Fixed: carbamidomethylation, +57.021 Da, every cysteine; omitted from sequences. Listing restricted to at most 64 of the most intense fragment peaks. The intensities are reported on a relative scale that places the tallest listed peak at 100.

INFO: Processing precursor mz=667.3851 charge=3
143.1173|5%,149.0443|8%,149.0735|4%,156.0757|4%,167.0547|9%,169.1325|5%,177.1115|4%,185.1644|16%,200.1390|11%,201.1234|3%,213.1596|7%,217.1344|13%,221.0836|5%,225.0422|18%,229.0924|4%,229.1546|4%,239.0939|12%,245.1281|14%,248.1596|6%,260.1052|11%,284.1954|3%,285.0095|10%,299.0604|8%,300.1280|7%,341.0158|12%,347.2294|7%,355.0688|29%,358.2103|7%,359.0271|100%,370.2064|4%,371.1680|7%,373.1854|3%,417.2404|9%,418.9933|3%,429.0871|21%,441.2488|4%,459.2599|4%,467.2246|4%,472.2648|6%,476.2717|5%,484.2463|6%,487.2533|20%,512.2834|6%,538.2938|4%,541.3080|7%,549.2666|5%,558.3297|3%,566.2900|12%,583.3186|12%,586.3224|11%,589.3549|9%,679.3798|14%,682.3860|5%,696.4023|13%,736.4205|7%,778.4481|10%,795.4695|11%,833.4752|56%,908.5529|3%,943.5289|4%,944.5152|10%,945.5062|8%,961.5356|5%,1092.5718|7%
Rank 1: LVNNAALVIMQPFLEVTK
ID confidence: very likely
Modified residues: none | Error: +7.9 ppm | Share of listed intensity explained: 46% | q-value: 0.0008 | Observed mass: 1999.133 Da | Residues whose order the peaks leave open: L1-V2, T17-K18
Peak identities:
833.4752 → y7
487.2533 → internal PFLE
185.1644 → a2
679.3798 → b7-NH3
696.4023 → b7
583.3186 → b6
566.2900 → b6-NH3
795.4695 → b8
586.3224 → internal PFLEV
778.4481 → b8-NH3
944.5152 → y8-NH3
589.3549 → y5
417.2404 → y7^2
358.2103 → internal PFL
1092.5718 → y9
213.1596 → b2
300.1280 → internal NNA
736.4205 → y6
371.1680 → internal NNAA
347.2294 → y3
472.2648 → y8-H2O^2
248.1596 → y2
512.2834 → b5
961.5356 → y8
476.2717 → y4
370.2064 → internal NAAL
943.5289 → y8-H2O
441.2488 → b4
373.1854 → internal QPF
284.1954 → internal ALV
908.5529 → b9

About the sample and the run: Proteins were proteolysed with trypsin. Fragmentation was done with HCD.